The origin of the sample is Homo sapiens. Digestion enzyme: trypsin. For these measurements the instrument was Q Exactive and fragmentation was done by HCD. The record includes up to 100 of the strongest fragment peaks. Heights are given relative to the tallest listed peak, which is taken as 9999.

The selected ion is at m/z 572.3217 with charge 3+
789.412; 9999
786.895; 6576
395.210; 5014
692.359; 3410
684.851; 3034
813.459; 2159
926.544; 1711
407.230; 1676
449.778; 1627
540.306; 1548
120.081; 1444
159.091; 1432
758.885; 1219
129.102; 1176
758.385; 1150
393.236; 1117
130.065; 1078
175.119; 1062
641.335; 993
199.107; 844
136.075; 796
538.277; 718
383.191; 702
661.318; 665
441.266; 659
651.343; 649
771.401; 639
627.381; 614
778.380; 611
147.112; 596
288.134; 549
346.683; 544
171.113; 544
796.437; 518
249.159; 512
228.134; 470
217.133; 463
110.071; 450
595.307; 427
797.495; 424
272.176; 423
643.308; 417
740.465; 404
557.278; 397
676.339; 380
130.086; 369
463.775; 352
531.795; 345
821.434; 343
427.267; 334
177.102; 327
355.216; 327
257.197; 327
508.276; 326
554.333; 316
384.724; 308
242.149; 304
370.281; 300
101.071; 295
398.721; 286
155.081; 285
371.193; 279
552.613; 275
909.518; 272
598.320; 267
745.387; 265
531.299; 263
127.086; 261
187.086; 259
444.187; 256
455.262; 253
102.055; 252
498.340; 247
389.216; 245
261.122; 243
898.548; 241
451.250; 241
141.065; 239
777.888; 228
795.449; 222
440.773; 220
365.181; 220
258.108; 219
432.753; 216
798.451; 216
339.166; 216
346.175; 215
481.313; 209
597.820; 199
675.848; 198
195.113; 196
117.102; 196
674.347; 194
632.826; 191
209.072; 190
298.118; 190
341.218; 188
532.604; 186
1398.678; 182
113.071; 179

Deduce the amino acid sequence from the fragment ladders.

For the precursor at m/z 572.3217 in charge state 3+, the neutral mass is 1713.943 Da.

y series (read from the C-terminus; start 19.018, water plus a proton):
y1 147.112: +128.094 = K
y3 407.230: +260.118 = a gap (could be L/I + M(+15.99), or P + Y, in either order)
y4 508.276: +101.046 = T
y5 595.307: +87.031 = S
y6 692.359: +97.052 = P
y7 789.412: +97.053 = P
From the final y ion to the whole peptide (MH+): 925.54 = an unresolved gap

Take a proton (1.007) as the start and read the b series from the N-terminus:
b2 257.197: +256.190 = perhaps K + K
b3 370.281: +113.084 = L/I
b4 498.340: +128.059 = Q
b5 627.381: +129.041 = E
b6 813.459: +186.078 = W
b7 926.544: +113.085 = L/I

Reading, N- to C-terminus: [256.190]LQEWLPPST[260.118]K (unresolved stretches are given as masses). L = Leu or Ile.

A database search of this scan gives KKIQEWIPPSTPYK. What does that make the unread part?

256.190 = KK (calculated 256.190)
260.118 = PY (calculated 260.116)
Calculated mass 1713.945 Da; observed 1713.943 Da.

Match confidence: 0.99
Ions assigned: 101.071 immonium Q, 102.055 immonium E, 129.102 b2++, 130.086 y1-NH3, 136.075 immonium Y, 147.112 y1, 159.091 immonium W, 171.113 internal TP-CO, 195.113 internal PP, 199.107 internal TP, 242.149 internal IQ, 257.197 b2, 258.108 internal QE, 261.122 internal PY, 346.683 y6++, 370.281 b3, 371.193 internal IQE, 383.191 internal PPST, 389.216 y3-H2O, 395.210 y7++, 398.721 b6-NH3++, 407.230 y3, 444.187 internal QEW, 455.262 b7-NH3++, 463.775 b7++, 481.313 b4-NH3, 498.340 b4, 508.276 y4, 595.307 y5, 627.381 b5, 643.308 internal PPSTPY, 674.347 y6-H2O, 692.359 y6, 771.401 y7-H2O, 789.412 y7, 795.449 b6-H2O, 796.437 b6-NH3, 813.459 b6, 898.548 a7, 909.518 b7-NH3, 926.544 b7